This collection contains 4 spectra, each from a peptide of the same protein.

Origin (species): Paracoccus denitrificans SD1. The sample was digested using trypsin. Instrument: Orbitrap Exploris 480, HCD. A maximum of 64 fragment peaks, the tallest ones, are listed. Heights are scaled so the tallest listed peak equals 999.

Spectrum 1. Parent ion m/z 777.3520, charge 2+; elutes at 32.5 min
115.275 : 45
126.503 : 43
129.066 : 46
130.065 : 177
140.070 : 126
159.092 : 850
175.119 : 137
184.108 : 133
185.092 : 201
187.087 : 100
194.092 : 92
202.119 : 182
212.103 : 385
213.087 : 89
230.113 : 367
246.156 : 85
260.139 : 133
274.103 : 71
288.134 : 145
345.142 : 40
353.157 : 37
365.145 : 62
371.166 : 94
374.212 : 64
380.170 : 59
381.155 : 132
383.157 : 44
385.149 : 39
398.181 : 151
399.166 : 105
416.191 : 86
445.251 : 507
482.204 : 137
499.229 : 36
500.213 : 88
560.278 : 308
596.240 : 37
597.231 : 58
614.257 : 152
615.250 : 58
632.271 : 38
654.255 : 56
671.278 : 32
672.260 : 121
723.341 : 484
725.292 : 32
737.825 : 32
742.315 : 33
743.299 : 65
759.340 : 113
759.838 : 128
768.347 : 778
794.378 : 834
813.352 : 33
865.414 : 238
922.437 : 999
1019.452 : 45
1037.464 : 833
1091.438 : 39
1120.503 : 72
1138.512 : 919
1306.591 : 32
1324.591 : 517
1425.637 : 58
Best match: QTWTDGAAYDAQAR
Match confidence: 0.99
Alternative assignments: none
Matched peaks:
y9 922.437
y11 1138.512
imm. W 159.092
y7 794.378
y10 1037.464
parent-H2O++ 768.347
y12 1324.591
y4 445.251
y6 723.341
b2-H2O 212.103
b2 230.113
y5 560.278
y8 865.414
a2 202.119
b5-H2O 614.257
b3-H2O 398.181
internal TW 288.134
y1 175.119
internal TW-CO 260.139
b6-NH3 672.260
b3-NH3 399.166
b2-NH3 213.087
b4-NH3 500.213
b3 416.191
y2 246.156
y11-H2O 1120.503
internal TDG 274.103
b7-NH3 743.299
y3 374.212
y13 1425.637
internal GA 129.066
y10-H2O 1019.452
internal TDGA 345.142
b10-H2O 1091.438
b5 632.271
b4-H2O 499.229
b8-H2O 813.352
b7-H2O 742.315
y12-H2O 1306.591
b6-H2O 671.278

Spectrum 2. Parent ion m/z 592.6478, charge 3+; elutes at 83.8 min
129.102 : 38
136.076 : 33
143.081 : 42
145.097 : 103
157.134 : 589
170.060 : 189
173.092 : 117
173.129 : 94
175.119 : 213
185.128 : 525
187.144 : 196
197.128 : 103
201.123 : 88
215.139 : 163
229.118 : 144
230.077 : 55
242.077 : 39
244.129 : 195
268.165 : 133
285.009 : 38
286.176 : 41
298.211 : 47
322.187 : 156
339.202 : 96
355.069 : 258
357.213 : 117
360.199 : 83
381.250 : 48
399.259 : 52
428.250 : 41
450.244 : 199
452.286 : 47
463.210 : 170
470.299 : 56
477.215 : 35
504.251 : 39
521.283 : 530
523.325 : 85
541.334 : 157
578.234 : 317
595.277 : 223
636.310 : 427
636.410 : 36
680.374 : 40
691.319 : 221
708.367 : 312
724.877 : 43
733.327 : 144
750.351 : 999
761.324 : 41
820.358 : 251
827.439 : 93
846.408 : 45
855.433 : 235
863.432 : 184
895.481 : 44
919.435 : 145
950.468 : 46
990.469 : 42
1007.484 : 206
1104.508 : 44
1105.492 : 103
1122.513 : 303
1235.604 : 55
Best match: ALLTAALDGSLNDAQFR
Match confidence: 0.99
Alternative assignments: none
Matched peaks:
y6 750.351
a2 157.134
y4 521.283
b2 185.128
y5 636.310
y10 1122.513
y1 175.119
y9 1007.484
y3 450.244
internal LT-CO 187.144
internal TAA 244.129
y7 863.432
internal LT 215.139
b6 541.334
y2 322.187
internal LD 229.118
y6-NH3 733.327
internal LTA-H2O 268.165
internal TA 173.092
internal LTAA 357.213
internal TA-CO 145.097
internal LT-H2O 197.128
y10-NH3 1105.492
internal SL-CO 173.129
internal SL 201.123
b6-H2O 523.325
b5 470.299
internal ND 230.077
y11 1235.604
b4 399.259
b4-H2O 381.250
b3 298.211
b5-H2O 452.286
y8 950.468
y7-NH3 846.408
y10-H2O 1104.508
b10-H2O 895.481
y9-NH3 990.469
internal AA 143.081
internal LTA 286.176
y9++ 504.251
b7-H2O 636.410

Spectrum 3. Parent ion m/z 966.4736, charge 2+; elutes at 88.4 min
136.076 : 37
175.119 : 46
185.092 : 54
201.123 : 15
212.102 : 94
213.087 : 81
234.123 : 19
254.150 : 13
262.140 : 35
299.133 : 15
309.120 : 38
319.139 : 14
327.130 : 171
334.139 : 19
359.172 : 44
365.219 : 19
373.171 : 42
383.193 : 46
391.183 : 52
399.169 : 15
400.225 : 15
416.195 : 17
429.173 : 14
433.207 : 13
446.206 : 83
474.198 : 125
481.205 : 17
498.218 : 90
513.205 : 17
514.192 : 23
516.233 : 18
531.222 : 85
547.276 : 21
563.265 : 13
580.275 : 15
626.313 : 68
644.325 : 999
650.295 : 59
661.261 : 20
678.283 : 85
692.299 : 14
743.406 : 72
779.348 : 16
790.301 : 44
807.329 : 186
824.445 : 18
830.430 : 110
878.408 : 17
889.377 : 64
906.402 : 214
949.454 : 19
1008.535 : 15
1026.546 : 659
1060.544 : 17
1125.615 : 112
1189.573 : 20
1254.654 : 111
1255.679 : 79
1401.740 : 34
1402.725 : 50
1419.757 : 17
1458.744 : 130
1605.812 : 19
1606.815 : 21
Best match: DPNFGFEVPVSVPGVEDK
Match confidence: 0.99
Alternative assignments: none
Matched peaks:
y6 644.325
y10 1026.546
b8 906.402
b7 807.329
b3 327.130
y14 1458.744
b4 474.198
y11 1125.615
y12 1254.654
y8 830.430
internal PN 212.102
internal PGVED 498.218
b6 678.283
b5 531.222
a4 446.206
b2 213.087
y6-H2O 626.313
b8-NH3 889.377
a6 650.295
a2 185.092
y3 391.183
internal PGVE 383.193
internal PNF 359.172
b7-NH3 790.301
y3-H2O 373.171
b3-H2O 309.120
y2 262.140
y13 1401.740
b5-NH3 514.192
y5 547.276
y15 13C 1606.815
b6-NH3 661.261
internal GFE 334.139
y15 1605.812
internal PNFG 416.195
b5-H2O 513.205
internal FGFE 481.205
a8 878.408
y10-H2O 1008.535
a3 299.133
internal NFG 319.139
internal PNFGFE 692.299
internal GFEV 433.207
internal VPG 254.150
internal PNFGF 563.265

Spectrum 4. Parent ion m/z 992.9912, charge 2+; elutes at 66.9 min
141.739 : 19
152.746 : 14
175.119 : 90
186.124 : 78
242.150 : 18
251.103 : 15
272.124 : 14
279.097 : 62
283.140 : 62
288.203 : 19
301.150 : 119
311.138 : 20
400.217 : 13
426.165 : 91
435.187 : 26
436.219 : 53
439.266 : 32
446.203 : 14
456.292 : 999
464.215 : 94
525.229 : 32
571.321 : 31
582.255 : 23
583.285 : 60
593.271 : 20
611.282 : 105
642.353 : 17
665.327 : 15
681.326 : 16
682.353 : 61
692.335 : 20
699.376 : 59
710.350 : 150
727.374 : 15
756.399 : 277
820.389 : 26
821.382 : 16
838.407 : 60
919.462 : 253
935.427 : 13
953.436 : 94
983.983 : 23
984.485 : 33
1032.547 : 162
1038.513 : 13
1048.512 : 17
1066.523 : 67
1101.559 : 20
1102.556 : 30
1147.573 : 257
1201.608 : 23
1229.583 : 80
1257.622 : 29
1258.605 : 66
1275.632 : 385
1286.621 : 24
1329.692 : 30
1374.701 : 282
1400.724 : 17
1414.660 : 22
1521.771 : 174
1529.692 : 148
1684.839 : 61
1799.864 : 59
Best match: GKDYFVQDLYGGADPALR
Match confidence: 0.99
Alternative assignments: none
Matched peaks:
y4 456.292
y12 1275.632
y13 1374.701
y8 756.399
y11 1147.573
y9 919.462
y14 1521.771
y10 1032.547
b6 710.350
b14 1529.692
b3 301.150
b5 611.282
b4 464.215
b8 953.436
internal DYF 426.165
y1 175.119
b10 1229.583
b2 186.124
b9 1066.523
y12-NH3 1258.605
b3-H2O 283.140
internal DY 279.097
y15 1684.839
y7-NH3 682.353
b7 838.407
a5 583.285
y7 699.376
y16 1799.864
a4 436.219
parent-NH3++ 984.485
y4-NH3 439.266
y5 571.321
y12-H2O 1257.622
parent-H2O++ 983.983
b13 1414.660
b6-H2O 692.335
internal YF 311.138
b5-H2O 593.271
y2 288.203
b9-H2O 1048.512
y6 642.353
b7-NH3 821.382
internal DY-CO 251.103
b4-H2O 446.203
b8-H2O 935.427

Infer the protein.
Phosphoenolpyruvate carboxykinase (ATP) (pckA, A1B5Z2).

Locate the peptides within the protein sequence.
GKDYFVQDLYGGADPALR (103-120), ALLTAALDGSLNDAQFR (451-467), DPNFGFEVPVSVPGVEDK (469-486), QTWTDGAAYDAQAR (492-505).

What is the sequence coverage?
67 of 532 amino acid residues (13%).